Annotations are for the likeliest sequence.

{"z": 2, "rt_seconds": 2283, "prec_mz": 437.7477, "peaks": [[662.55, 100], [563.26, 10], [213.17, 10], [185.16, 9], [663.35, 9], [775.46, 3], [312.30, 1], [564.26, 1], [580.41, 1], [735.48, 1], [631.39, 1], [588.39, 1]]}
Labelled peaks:
563.26 → y5
662.55 → y6
775.46 → y7
213.17 → b2
312.30 → b3
185.16 → a2
564.26 → y5 iso1
Putative peptide: VLVEGTEK (90%)
Formula: C38H67N9O14 | Calculated mass: 873.4807 Da | Mass error: +0.1 ppm | Cleavages seen: 3 of 7 | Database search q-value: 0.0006 | Source protein: Phosphoglucosamine mutase (glmM, Q6MLS4) | Location: 431-438 | Organism: Bdellovibrio bacteriovorus | Precursor neutral mass: 873.481 Da | Residues whose order the peaks leave open: E4-K8

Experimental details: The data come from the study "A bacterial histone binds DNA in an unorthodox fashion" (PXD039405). Recorded for this sample: organism: Bdellovibrio bacteriovorus; material: cells; extract: sucrose gradient top fraction (soluble cytosolic proteins); method: LTQ Orbitrap Velos, CID, 120 min stepped gradient. Protein cleavage by trypsin. Ion dissociation was performed by CID. Fragment masses are of low resolution, good to about 0.5 m/z.